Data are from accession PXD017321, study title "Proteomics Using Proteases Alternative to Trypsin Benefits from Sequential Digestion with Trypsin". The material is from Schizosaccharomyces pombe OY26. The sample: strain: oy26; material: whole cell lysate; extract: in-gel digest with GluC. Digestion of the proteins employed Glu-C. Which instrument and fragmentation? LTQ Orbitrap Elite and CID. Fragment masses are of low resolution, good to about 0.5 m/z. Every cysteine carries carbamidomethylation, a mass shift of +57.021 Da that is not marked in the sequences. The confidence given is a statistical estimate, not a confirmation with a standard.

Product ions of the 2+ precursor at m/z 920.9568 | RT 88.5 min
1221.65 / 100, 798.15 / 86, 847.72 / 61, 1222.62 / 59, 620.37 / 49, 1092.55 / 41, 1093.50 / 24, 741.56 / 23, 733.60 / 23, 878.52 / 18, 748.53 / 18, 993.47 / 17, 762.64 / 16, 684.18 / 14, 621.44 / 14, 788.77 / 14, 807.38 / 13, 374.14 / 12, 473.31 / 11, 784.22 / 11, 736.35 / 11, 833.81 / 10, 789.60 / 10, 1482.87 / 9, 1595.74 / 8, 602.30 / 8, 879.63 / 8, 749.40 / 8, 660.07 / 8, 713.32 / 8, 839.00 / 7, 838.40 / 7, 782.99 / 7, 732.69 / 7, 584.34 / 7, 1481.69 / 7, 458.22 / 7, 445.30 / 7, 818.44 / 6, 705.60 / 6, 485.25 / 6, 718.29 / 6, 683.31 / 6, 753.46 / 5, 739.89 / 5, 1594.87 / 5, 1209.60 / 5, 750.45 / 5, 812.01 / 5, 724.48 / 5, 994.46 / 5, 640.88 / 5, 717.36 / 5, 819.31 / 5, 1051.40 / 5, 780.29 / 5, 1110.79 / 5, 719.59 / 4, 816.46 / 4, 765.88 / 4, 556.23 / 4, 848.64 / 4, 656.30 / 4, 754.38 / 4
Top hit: AVANHGSVAADVEPYLVE
Reliability: 0.99
Other possibilities: none found
PTMs: none
Monoisotopic mass: 1839.9003 Da
Bond coverage: 9 of 17
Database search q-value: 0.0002
Protein: Elongation factor 3 (tef3, O94489)
Residues: 78-95
Residues whose order the peaks leave open: A1-V8, P14-Y15
Peak assignments:
1221.65 / 100 <b13>, 798.15 / 86 <b16++>, 847.72 / 61 <b17++>, 1222.62 / 59 <b13 iso1>, 620.37 / 49 <y5>, 1092.55 / 41 <b12>, 1093.50 / 24 <b12 iso1>, 741.56 / 23 <b15++>, 733.60 / 23 <?>, 878.52 / 18 <b10>, 748.53 / 18 <?>, 993.47 / 17 <b11>, 762.64 / 16 <?>, 684.18 / 14 <?>, 621.44 / 14 <y5 iso1>, 788.77 / 14 <?>, 807.38 / 13 <b9>, 374.14 / 12 <?>, 473.31 / 11 <?>, 784.22 / 11 <?>, 736.35 / 11 <b8>, 833.81 / 10 <?>, 789.60 / 10 <?>, 1482.87 / 9 <?>, 1595.74 / 8 <?>, 602.30 / 8 <y5-H2O>, 879.63 / 8 <b10 iso1>, 749.40 / 8 <y6>, 660.07 / 8 <?>, 713.32 / 8 <?>, 839.00 / 7 <?>, 838.40 / 7 <?>, 782.99 / 7 <?>, 732.69 / 7 <?>, 584.34 / 7 <?>, 1481.69 / 7 <b15>, 458.22 / 7 <?>, 445.30 / 7 <?>, 818.44 / 6 <?>, 705.60 / 6 <?>, 485.25 / 6 <?>, 718.29 / 6 <b8-H2O>, 683.31 / 6 <?>, 753.46 / 5 <?>, 739.89 / 5 <?>, 1594.87 / 5 <b16>, 1209.60 / 5 <?>, 750.45 / 5 <y6 iso1>, 812.01 / 5 <?>, 724.48 / 5 <?>, 994.46 / 5 <b11 iso1>, 640.88 / 5 <?>, 717.36 / 5 <?>, 819.31 / 5 <?>, 1051.40 / 5 <?>, 780.29 / 5 <?>, 1110.79 / 5 <?>, 719.59 / 4 <?>, 816.46 / 4 <?>, 765.88 / 4 <?>, 556.23 / 4 <?>, 848.64 / 4 <?>, 656.30 / 4 <?>, 754.38 / 4 <?>